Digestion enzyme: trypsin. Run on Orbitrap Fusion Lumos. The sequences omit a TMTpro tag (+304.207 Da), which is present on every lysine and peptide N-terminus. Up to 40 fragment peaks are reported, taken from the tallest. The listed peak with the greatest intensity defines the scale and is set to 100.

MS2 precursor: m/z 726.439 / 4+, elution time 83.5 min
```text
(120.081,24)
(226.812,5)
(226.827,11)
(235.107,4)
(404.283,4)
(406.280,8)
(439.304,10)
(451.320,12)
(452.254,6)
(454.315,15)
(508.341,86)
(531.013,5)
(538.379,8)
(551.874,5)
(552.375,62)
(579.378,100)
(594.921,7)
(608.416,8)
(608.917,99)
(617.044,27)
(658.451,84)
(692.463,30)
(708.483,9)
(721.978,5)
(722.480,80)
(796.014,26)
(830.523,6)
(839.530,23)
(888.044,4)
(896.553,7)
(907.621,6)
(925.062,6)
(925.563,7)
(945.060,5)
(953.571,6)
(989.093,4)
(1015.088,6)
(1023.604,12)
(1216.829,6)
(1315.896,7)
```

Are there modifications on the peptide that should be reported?
None.

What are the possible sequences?
VKAPVIVQFSNGGASFIAGK
Conf.: 99%

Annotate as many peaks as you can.
* 120.081 = F immonium
* 235.107 = int(FS)
* 404.283 = b1+
* 451.320 = y1+
* 454.315 = b3++
* 508.341 = y2+
* 552.375 = b5++
* 579.378 = y3+
* 608.917 = b6++
* 658.451 = b7++
* 692.463 = y4+
* 722.480 = b8++
* 796.014 = b9++
* 830.523 = b10-H2O++
* 839.530 = y5+
* 888.044 = b11-NH3++
* 896.553 = b11++
* 907.621 = b3+
* 925.062 = b12++
* 925.563 = b12++ 13C
* 945.060 = b13-NH3++
* 953.571 = b13++
* 989.093 = b14++
* 1023.604 = b15-H2O++
* 1216.829 = b6+
* 1315.896 = b7+

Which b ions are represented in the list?
b1, b3, b5, b6, b7, b8, b9, b11, b12, b13 and b14.

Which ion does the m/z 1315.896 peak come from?
Ion b7+ is the peak at m/z 1315.896: the first 7 residues (VKAPVIV), charge 1+.